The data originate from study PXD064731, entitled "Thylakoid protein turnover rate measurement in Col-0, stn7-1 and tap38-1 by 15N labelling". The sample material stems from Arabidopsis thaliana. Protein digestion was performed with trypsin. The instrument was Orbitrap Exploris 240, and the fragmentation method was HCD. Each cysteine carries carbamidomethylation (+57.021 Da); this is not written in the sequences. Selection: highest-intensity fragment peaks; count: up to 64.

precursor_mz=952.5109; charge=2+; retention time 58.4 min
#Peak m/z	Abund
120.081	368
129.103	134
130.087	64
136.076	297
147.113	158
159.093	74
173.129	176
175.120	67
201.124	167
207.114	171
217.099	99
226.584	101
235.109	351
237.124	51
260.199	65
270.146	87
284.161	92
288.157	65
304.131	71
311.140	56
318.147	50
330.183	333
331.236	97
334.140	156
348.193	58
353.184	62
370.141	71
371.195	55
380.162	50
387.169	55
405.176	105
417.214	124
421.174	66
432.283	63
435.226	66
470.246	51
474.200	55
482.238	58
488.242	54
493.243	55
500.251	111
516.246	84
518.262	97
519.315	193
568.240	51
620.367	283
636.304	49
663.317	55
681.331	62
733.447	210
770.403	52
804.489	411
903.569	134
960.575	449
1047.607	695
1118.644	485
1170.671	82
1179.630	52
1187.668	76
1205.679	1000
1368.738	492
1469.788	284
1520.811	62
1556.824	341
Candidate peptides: {"FSISTYSASGVALTSTALK": "99%"}
Modifications: none | Monoisotopic mass: 1902.9939 Da | Precursor error: +7.0 ppm | Explained intensity: 79% | Bonds covered: 16 of 18 | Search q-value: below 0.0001 | Order not shown by the fragments: F1-S2, G10-V11
Fragment annotation:
  1205.68 y13+
  1047.61 y11+
  1368.74 y14+
  1118.64 y12+
  960.58 y10+
  804.49 y8+
  120.08 immonium F
  235.11 b2+
  1556.82 y16+
  330.18 b3-H2O+
  136.08 immonium Y
  1469.79 y15+
  620.37 y6+
  733.45 y7+
  519.32 y5+
  173.13 int SI-CO
  207.11 a2+
  201.12 int SI
  147.11 y1+
  129.10 y1-H2O+
  417.21 b4-H2O+
  217.10 b2-H2O+
  331.24 y3+
  518.26 b5-H2O+
  270.15 int SIS-H2O
  1187.67 y13-H2O+
  435.23 b4+
  288.16 int SIS
  260.20 y2+
  130.09 y1-NH3+
  432.28 y4+
  681.33 b6-H2O+
  348.19 b3+
  770.40 y16-NH3++